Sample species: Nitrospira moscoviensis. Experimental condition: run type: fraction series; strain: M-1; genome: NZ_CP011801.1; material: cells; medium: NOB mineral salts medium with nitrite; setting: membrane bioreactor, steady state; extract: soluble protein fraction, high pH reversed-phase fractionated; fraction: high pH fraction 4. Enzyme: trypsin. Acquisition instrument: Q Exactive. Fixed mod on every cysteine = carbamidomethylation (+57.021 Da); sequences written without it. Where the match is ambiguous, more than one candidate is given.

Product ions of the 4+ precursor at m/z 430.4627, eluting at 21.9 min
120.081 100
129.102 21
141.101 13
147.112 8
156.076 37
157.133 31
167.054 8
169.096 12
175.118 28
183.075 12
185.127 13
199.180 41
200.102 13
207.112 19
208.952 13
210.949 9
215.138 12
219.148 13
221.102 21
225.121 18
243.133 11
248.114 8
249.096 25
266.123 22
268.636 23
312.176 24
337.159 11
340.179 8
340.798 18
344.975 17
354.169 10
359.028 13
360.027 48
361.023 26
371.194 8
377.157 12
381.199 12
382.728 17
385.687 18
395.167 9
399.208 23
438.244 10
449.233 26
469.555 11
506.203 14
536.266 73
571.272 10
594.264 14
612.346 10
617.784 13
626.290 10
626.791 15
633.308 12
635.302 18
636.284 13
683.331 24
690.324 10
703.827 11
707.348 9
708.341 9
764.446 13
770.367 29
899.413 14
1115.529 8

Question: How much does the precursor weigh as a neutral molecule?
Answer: M = (m/z − 1.00728) × 4 = 1717.822 Da.

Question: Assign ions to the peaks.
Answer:
156.076: y1 +H
312.176: y2 +R
449.233: y3 +H
225.121: y3++
536.266: y4 +S
268.636: y4++
683.331: y5 +F
770.367: y6 +S
385.687: y6++
899.413: y7 +E
571.272: y9++ +EL
635.302: y10++ +Q
703.827: y11++ +H
469.555: y11+++
185.127: b2 +LA
707.348: b6
626.290: y10-H2O++
690.324: b6-NH3
626.791: b11-H2O++
157.133: a2
200.102: int(AQ)
215.138: int(EL-CO)
243.133: int(EL)
266.123: int(QH)
337.159: int(AQH)
371.194: int(QEL)
377.157: int(HQE-H2O)
381.199: int(SHR)
395.167: int(HQE)
120.081: imm. F

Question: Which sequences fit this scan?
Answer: LAQHQELESFSHRH, confident

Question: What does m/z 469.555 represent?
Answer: That peak, m/z 469.555, is y11+++: the last 11 residues (HQELESFSHRH), charge 3+.

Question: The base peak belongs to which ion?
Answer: It is imm. F at m/z 120.081: the immonium ion of phenylalanine.

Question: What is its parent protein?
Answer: Zinc transporter ZitB (zitB, A0A0K2GFU5), residues 300 to 313.